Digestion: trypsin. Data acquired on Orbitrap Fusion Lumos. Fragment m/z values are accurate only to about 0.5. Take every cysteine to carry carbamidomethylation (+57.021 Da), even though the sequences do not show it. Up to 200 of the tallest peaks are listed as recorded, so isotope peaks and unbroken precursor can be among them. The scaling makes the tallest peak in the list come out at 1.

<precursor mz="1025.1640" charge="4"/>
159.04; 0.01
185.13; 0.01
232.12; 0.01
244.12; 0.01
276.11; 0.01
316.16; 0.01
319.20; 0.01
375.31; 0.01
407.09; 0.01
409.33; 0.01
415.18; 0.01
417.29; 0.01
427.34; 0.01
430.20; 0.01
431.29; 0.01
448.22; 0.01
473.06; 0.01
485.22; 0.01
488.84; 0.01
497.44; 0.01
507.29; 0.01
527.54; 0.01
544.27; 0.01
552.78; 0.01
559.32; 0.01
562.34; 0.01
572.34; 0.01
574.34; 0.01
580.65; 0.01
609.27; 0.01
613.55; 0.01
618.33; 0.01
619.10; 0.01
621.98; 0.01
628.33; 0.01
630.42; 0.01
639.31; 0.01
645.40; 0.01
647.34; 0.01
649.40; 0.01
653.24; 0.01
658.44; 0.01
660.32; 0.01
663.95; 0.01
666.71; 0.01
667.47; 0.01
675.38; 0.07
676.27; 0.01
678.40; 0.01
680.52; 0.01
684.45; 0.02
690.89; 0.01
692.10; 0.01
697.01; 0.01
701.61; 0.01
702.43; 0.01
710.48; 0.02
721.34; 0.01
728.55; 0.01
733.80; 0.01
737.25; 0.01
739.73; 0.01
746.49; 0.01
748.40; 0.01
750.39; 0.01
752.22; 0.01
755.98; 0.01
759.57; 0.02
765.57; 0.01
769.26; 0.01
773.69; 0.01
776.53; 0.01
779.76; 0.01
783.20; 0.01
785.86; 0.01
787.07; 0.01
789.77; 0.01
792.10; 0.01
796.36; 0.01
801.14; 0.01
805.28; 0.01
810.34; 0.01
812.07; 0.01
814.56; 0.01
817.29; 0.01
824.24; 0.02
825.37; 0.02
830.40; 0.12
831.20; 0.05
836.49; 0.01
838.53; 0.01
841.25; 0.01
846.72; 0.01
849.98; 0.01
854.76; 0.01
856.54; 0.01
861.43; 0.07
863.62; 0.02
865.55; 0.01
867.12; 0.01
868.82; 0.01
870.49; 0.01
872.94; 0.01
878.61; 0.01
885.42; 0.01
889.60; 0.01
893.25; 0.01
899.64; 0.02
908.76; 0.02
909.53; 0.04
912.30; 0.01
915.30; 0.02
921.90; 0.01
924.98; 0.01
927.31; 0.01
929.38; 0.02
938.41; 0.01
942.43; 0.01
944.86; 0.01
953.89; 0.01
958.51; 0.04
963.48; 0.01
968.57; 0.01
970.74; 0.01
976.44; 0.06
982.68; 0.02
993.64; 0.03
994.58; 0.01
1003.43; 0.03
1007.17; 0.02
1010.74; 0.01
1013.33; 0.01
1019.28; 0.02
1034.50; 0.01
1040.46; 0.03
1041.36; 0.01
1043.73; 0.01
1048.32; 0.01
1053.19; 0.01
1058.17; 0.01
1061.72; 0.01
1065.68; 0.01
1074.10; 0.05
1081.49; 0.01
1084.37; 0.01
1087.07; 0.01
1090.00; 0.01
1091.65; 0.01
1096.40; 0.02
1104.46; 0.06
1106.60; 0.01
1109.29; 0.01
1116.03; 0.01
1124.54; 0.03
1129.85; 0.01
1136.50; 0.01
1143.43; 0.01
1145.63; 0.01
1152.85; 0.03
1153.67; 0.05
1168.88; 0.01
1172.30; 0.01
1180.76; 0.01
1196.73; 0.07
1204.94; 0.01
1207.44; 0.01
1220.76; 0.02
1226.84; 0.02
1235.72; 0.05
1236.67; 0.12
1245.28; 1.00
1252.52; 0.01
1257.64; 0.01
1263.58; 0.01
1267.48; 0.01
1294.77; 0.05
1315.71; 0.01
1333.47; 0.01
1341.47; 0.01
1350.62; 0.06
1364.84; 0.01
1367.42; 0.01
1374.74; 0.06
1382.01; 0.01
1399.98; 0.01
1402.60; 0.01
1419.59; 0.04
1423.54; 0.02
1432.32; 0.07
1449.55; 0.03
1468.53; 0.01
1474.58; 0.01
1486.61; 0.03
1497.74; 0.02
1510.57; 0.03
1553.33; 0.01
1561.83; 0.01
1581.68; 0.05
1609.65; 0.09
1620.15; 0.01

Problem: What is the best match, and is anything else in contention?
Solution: RCTGSLWDQMDCVPSGTCAVSQDCGNDFRCEESGR (secure)

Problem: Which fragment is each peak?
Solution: 1245.28 y22^2+, 830.40 y22^3+, 1236.67 y22-NH3^2+, 1609.65 b13, 861.43 b7, 1196.73 y21^2+, 675.38 b6, 1432.32 y25^2+, 1374.74 y24^2+, 1104.46 b9, 1350.62 b11, 1581.68 a13, 1294.77 y23^2+, 1124.54 y19^2+, 1510.57 b12, 1040.46 y8, 1486.61 y12, 1152.85 y20^2+, 676.27 b6 13C, 1041.36 y8 13C

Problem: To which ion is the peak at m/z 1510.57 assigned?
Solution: The signal at m/z 1510.57 is annotated b12: the first 12 residues (RCTGSLWDQMDC), charge 1+.

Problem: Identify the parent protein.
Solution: Complement component C8 alpha chain (C8A, A0A6J0TES6), residues 88 to 122.

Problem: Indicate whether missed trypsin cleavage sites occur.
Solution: The sequence shows 2: after R1 and R29.